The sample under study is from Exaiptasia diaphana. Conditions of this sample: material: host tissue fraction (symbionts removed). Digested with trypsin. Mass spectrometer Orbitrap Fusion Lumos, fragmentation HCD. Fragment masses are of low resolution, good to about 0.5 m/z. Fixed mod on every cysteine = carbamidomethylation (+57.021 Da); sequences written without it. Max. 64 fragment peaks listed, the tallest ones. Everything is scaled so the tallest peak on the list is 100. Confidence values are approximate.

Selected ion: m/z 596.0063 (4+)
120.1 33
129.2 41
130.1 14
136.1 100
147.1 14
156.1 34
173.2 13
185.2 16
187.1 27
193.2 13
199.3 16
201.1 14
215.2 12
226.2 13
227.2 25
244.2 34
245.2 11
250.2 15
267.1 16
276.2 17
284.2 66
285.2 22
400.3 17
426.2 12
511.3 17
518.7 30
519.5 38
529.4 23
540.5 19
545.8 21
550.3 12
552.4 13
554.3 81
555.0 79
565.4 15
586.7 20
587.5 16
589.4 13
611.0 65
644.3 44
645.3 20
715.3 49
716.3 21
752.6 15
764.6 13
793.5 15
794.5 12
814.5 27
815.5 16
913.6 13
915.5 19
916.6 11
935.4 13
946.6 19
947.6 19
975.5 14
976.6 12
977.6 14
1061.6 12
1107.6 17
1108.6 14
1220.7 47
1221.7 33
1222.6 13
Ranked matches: {"SLFHNDHANALPEGYADEDEH": 0.99}
Modifications: none | Molecular formula: C102H141N29O38 | Monoisotopic mass: 2379.9992 Da | Precursor mass error: -1.3 ppm | Intensity explained: 48% | Cleavages seen: 13 of 20 | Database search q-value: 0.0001 | Protein match: Cytochrome c oxidase subunit (A0A913XKM1) | Residues: 97-117 | Protein's organism: Exaiptasia diaphana | Precursor neutral mass: 2379.996 Da
Marked peaks: 136.1 imm Y, 554.3 b10(2+), 611.0 b11(2+), 715.3 y6, 1220.7 b11, 644.3 y5, 156.1 y1, 120.1 imm F, 1221.7 b11+i, 518.7 b9(2+), 529.4 y4, 285.2 y2, 716.3 y6+i, 645.3 y5+i, 400.3 y3, 511.3 y4-H2O, 1107.6 b10, 267.1 y2-H2O, 752.6 b14(2+), 201.1 b2, 1108.6 b10+i, 173.2 a2, 935.4 y8, 426.2 b7(2+)